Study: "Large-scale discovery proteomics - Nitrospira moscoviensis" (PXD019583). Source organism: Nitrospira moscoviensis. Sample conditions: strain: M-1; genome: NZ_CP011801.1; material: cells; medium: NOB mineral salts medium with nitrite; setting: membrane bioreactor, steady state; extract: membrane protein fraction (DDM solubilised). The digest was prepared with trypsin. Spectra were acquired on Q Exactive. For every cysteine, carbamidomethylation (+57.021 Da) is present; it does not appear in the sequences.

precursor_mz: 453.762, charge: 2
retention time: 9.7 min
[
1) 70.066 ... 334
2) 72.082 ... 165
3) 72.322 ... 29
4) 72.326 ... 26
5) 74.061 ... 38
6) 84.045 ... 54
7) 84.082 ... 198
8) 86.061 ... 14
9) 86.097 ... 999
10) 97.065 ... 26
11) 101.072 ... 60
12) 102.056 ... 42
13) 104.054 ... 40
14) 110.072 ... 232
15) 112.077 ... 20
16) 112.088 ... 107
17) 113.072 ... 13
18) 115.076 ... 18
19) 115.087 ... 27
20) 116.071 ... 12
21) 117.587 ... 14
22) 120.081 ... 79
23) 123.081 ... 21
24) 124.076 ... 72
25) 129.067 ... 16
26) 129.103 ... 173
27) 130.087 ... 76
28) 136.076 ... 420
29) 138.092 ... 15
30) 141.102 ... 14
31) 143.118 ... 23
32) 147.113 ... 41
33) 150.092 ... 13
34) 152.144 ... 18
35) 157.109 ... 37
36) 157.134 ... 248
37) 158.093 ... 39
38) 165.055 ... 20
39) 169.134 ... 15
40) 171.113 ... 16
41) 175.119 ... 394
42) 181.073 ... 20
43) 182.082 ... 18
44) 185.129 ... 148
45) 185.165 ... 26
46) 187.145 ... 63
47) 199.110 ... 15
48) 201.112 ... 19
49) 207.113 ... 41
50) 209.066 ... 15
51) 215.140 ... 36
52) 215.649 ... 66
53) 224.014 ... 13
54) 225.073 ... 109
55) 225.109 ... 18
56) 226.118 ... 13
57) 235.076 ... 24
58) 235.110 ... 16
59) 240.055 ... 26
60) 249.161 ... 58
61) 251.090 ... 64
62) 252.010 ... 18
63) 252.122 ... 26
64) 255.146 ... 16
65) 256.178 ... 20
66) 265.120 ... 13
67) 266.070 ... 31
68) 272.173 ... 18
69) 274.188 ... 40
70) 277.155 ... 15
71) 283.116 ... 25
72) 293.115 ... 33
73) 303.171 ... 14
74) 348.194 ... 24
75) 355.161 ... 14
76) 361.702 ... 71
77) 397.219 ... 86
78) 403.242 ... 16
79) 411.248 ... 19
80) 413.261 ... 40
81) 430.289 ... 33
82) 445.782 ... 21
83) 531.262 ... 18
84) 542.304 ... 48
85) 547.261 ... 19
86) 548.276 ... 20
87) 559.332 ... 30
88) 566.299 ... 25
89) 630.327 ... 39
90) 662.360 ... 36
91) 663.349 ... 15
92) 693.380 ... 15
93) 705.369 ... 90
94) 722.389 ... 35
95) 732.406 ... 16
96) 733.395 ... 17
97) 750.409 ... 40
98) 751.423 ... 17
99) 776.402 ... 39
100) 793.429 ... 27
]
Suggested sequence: LAYEVRR [95%]
Molecular formula: C40H67N13O11
Theoretical neutral mass: 905.5083 Da
Backbone bonds with an ion: 5 of 6
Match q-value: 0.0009
Source protein: Small ribosomal subunit protein bS6 (rpsF, A0A0K2G8Z5)
Residues: 48-54
Taxon: Nitrospira moscoviensis
Neutral mass: 905.509 Da
Residues whose order the peaks leave open: V5-R6
Fragment matches: 86.097 -> immonium L/I, 136.076 -> immonium Y, 175.119 -> y(1), 157.134 -> a(2), 72.082 -> immonium V, 185.129 -> b(2), 112.088 -> immonium R-NH3, 705.369 -> y(5)-NH3, 397.219 -> y(6)++, 361.702 -> y(5)++, 84.045 -> immonium E-H2O, 542.304 -> y(4)-NH3, 102.056 -> immonium E, 207.113 -> AY-CO internal, 413.261 -> y(3)-NH3, 158.093 -> y(1)-NH3, 776.402 -> y(6)-NH3, 157.109 -> y(1)-H2O, 722.389 -> y(5), 293.115 -> YE internal, 430.289 -> y(3), 559.332 -> y(4), 793.429 -> y(6), 348.194 -> b(3), 256.178 -> VR internal, 732.406 -> b(6), 235.110 -> AY internal, 265.120 -> YE-CO internal